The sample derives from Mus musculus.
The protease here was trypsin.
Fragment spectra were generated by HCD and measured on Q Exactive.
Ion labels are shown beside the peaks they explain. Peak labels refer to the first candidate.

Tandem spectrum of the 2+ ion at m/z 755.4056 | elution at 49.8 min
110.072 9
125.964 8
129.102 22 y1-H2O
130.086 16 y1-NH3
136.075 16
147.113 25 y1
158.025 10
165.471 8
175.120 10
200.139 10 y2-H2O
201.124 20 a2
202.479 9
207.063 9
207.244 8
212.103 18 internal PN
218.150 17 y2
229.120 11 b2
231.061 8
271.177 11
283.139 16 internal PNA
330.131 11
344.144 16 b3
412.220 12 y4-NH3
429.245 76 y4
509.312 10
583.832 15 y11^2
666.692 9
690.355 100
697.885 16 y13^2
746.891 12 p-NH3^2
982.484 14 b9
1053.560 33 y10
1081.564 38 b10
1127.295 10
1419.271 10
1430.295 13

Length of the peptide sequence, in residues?
14 residues in total.

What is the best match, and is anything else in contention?
#1 DLDINRPGTVPNAK	high, 99%